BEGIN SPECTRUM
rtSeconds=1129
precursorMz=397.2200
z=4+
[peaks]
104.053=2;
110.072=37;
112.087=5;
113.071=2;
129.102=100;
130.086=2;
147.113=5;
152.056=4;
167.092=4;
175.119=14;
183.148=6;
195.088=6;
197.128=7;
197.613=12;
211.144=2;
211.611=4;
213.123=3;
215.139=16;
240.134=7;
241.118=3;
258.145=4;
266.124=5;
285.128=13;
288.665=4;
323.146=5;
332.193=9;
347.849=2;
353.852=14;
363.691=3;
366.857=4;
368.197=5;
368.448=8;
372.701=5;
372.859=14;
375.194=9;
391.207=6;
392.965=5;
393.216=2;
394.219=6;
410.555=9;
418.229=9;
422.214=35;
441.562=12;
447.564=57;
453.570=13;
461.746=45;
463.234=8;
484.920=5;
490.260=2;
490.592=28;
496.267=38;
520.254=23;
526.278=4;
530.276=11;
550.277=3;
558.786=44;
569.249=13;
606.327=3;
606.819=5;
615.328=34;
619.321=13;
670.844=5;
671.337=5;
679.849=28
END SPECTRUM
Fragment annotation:
175.119  y1
418.229  y6++
461.746  y7++
530.276  y8++
353.852  y8+++
558.786  y9++
372.859  y9+++
615.328  y10++
410.555  y10+++
679.849  y11++
453.570  y11+++
496.267  y12+++
550.277  y9-NH3++
606.327  y10-H2O++
606.819  y10-NH3++
670.844  y11-H2O++
671.337  y11-NH3++
211.144  b2-NH3
619.321  b11-H2O++
392.965  p-NH3++++
167.092  internal GH-CO
195.088  internal GH
240.134  internal KE-H2O
258.145  internal KE
110.072  immonium H
112.087  immonium R-NH3
393.216  p-NH3++++ M+1
ID: VKELGHSTQQFRR
Confidence: 99%
Other candidates: none in contention
Elemental formula: C68H112N24O20 | Monoisotopic mass: 1584.8485 Da | Error: +1.5 ppm | Taxon: Homo sapiens

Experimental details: The sample originates from Homo sapiens. The sample: strain: HUVEC; material: endothelial cell lysate immunoprecipitate; genotype: p130Cas 15F mutant overexpression; treatment: untreated; time: 0 min; extract: p130Cas IP; method: nanoLC-MS/MS Q Exactive, label-free DDA. Cleavage enzyme: trypsin. Tandem mass spectra were obtained by HCD.